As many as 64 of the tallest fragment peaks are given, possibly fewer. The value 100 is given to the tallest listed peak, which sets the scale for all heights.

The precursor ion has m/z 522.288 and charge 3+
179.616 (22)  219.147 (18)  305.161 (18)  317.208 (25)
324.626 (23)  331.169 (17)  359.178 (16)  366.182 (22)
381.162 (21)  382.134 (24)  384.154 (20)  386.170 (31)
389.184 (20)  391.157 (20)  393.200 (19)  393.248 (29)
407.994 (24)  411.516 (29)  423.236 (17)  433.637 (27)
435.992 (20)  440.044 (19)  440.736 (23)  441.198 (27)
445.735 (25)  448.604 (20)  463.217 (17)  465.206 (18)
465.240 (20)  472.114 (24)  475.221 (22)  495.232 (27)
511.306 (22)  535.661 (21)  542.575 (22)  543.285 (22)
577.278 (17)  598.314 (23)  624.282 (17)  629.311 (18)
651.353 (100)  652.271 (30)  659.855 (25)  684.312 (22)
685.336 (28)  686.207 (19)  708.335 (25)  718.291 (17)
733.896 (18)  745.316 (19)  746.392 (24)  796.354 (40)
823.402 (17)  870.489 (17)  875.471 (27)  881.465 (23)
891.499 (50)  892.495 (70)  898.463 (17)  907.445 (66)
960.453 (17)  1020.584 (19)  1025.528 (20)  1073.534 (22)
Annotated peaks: 393.248 y3 +VFK; 891.499 y8; 659.855 y12 2+; 651.353 y12-NH3 2+; 219.147 a2
Best hit: VFQGNKPSNSIVFK (prob. 60%)
Observed mass: 1563.842 Da

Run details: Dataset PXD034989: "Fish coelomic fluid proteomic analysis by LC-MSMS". Proteins were cut into peptides with trypsin. Instrument of acquisition: timsTOF Pro.